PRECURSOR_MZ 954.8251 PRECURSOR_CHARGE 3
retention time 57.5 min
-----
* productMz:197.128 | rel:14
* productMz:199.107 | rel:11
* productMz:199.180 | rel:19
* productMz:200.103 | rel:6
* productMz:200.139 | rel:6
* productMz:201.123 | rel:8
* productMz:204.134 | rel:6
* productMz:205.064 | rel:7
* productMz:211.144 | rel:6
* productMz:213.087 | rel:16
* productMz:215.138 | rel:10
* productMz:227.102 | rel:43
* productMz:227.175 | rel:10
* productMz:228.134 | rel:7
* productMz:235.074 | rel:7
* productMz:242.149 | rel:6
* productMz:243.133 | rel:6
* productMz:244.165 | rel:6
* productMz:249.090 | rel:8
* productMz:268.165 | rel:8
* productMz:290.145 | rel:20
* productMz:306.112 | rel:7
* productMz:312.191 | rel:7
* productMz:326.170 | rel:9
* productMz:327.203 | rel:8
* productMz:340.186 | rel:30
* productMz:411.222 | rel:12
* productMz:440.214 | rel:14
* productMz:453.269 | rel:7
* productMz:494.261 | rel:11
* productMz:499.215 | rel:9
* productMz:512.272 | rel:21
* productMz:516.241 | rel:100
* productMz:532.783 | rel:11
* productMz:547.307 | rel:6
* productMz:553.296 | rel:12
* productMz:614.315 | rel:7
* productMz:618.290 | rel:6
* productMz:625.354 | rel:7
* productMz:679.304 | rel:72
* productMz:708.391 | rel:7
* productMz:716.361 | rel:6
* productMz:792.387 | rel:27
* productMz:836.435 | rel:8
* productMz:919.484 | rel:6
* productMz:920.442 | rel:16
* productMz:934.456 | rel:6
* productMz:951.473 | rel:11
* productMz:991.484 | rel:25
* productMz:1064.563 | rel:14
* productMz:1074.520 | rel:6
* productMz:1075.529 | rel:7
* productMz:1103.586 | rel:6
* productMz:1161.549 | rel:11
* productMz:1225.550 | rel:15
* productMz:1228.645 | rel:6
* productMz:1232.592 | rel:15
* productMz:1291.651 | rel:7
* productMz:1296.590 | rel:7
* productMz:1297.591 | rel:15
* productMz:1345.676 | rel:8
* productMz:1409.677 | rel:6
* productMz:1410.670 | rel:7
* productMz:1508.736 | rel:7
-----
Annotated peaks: 290.145 -> y2, 516.241 -> y4, 679.304 -> y5, 792.387 -> y6, 920.442 -> y7, 991.484 -> y8, 1225.550 -> y10, 1296.590 -> y11, 1409.677 -> y12, 227.175 -> b2, 453.269 -> b4, 499.215 -> y4-NH3, 1074.520 -> y9-CH4SO, 1161.549 -> y10-CH4SO, 1232.592 -> y11-CH4SO, 1345.676 -> y12-CH4SO, 1508.736 -> y13-CH4SO, 199.180 -> a2, 197.128 -> int. PV, 199.107 -> int. TP, 200.103 -> int. AQ, 200.139 -> int. NL-CO, 211.144 -> int. LP, 215.138 -> int. EI-CO, 227.102 -> int. PE, 228.134 -> int. NL, 235.074 -> int. SM(ox), 242.149 -> int. QI, 243.133 -> int. EI, 306.112 -> int. ASM(ox), 326.170 -> int. PVE, 340.186 -> int. LPE, 411.222 -> int. PEIA, 440.214 -> int. PVEN, 512.272 -> int. PEIAT, 553.296 -> int. PVENL, 716.361 -> int. PVENLY, 1075.529 -> y9-CH4SO 13C, 1410.670 -> y12 13C
Ranking:
1. ILPEIATPVENLYLASM(ox)AQIYPEDR 0.90
Mods: oxidation on M17 | Elemental formula: C129H204N30O41S | Protein's organism: Acetivibrio thermocellus | Residues the ladder does not order: P3-E4, I5-Y13, S16-M17, P22-E23, D24-R25

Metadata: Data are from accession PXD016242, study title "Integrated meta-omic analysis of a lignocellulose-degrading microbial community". Sample details: organism: SEM1b microbial consortium (Ruminiclostridium thermocellum, Coprothermobacter proteolyticus, Methanothermobacter thermautotrophicus and others); material: cells from culture; medium: spruce cellulose medium; time: 13 h. For digestion, trypsin was used. For these measurements the instrument was Q Exactive and fragmentation was done by HCD.